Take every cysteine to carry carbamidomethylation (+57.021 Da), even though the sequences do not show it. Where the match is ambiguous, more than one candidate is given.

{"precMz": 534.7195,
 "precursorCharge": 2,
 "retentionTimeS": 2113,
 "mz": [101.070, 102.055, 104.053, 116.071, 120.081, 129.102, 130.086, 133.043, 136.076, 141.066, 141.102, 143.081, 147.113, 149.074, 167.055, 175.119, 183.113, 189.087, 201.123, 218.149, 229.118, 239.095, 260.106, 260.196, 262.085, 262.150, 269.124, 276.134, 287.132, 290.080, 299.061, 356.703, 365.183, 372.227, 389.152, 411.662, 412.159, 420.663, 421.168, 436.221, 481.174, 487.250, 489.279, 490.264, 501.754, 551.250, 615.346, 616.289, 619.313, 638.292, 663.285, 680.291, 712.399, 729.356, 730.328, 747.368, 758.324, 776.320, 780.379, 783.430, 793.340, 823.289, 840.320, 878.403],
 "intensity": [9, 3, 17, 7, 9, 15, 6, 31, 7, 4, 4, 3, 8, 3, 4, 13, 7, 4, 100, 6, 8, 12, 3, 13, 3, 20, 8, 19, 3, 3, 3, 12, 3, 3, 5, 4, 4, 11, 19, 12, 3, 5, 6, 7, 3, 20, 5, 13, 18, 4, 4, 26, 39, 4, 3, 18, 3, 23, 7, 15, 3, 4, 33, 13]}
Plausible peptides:
  DLCEDAM(ox)AK (0.99)
Modified residues: oxidation on M7
Molecular formula: C41H69N11O18S2
Calculated mass: 1067.4263 Da
Precursor mass error: -1.8 ppm
Share of listed intensity explained: 50%
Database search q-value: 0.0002
Species: Drosophila melanogaster
Order taken from the database: D1-L2
Annotation: imm(E) (102.055), imm(M) (104.053), y1-H2O (129.102), y1-NH3 (130.086), imm(C(cam)) (133.043), y1 (147.113), a2 (201.123), y2 (218.149), b2 (229.118), y3 (365.183), y4-CH4SO (372.227), b3 (389.152), y7-H2O++ (411.662), y7++ (420.663), y4 (436.221), y5-CH4SO (487.250), y5 (551.250), y6-CH4SO (616.289), y6 (680.291), y7-CH4SO (776.320), y7-NH3 (823.289), y7 (840.320)

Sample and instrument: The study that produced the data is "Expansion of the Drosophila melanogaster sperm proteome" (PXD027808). Source organism: Drosophila melanogaster. Experimental condition: strain: w1118; material: sperm from seminal vesicles; time: 7 days old; medium: cornmeal medium. The protease here was trypsin. These spectra were measured on Q Exactive.